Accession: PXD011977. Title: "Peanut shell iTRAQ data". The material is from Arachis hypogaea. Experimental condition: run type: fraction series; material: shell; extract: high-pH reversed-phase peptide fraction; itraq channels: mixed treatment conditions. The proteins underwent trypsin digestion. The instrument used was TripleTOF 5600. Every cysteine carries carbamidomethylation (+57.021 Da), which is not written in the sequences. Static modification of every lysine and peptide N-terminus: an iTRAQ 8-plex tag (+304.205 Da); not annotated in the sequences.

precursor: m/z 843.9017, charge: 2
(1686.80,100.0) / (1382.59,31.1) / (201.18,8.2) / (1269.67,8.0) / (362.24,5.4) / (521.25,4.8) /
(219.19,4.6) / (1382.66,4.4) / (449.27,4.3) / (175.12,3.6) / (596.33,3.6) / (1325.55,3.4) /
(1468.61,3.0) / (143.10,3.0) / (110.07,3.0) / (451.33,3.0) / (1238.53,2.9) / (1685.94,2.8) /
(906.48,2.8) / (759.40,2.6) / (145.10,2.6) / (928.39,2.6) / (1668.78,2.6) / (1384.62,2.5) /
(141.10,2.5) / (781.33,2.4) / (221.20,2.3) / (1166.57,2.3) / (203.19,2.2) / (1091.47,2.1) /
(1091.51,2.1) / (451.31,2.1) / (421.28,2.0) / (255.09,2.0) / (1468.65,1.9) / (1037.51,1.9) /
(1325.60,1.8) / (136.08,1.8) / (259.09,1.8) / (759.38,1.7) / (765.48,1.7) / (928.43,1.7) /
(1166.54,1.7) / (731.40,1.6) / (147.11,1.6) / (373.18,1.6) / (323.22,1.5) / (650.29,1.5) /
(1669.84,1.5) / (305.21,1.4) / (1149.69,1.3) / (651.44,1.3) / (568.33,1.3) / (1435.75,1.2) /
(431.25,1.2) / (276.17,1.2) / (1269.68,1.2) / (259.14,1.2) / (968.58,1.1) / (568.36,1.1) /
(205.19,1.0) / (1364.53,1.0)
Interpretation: GSFYFMEMNTR (0.99)
Chemical formula: C68[13C]7H111N18[15N]O21S2
Calculated mass: 1685.7849 Da
Precursor error: +2.4 ppm
Intensity explained: 57%
Backbone bonds with an ion: 9 of 10
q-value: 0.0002
Identified fragments:
136.08  Y immonium
175.12  y1
259.14  y2-NH3
276.17  y2
305.21  cleaved tag
362.24  b1
373.18  y3-NH3
421.28  a2
431.25  b2-H2O
449.27  b2
521.25  y4
568.33  a3
596.33  b3
650.29  y5
731.40  a4
759.40  b4
781.33  y6
906.48  b5
928.39  y7
1037.51  b6
1091.47  y8
1166.54  b7
1238.53  y9
1325.55  y10
1686.80  precursor